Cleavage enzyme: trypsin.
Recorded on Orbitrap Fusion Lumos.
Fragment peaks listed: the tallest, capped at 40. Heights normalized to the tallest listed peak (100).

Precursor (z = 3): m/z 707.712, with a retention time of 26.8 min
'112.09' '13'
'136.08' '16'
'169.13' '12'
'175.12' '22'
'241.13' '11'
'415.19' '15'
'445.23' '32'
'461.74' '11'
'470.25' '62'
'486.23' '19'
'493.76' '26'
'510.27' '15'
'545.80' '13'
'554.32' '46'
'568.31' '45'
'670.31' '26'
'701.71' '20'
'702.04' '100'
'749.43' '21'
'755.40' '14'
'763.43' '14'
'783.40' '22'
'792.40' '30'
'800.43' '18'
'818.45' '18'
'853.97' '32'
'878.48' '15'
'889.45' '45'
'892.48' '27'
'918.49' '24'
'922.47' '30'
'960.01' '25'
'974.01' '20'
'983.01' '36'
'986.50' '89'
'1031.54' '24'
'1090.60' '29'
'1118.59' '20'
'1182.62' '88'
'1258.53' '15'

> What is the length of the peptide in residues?
A total of 20 residues.

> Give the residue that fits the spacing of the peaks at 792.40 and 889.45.
Between the peaks lies a gap of 97.05, matching proline (P), for which the residue mass is 97.05.

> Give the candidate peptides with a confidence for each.
  REEAPSLRPVPPPVSGGGYR, probability 0.99

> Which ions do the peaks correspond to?
175.12 is y1, 792.40 is y8, 889.45 is y9, 445.23 is y9²⁺, 986.50 is y10, 493.76 is y10²⁺, 1182.62 is y12, 818.45 is y16²⁺, 853.97 is y17²⁺, 918.49 is y18²⁺, 983.01 is y19²⁺, 415.19 is b3, 486.23 is b4, 670.31 is b6, 783.40 is b7, 470.25 is b8²⁺, 568.31 is b10²⁺, 763.43 is b14²⁺, 892.48 is b18²⁺, 974.01 is b19²⁺, 922.47 is b8-NH3, 461.74 is b8-NH3²⁺, 510.27 is b9-NH3²⁺, 1118.59 is b10-NH3, 755.40 is a7, 701.71 is precursor-H2O³⁺, 702.04 is precursor-NH3³⁺, 112.09 is R-NH3 immonium, 136.08 is Y immonium

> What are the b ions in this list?
b3, b4, b6, b7, b8, b10, b14, b18 and b19.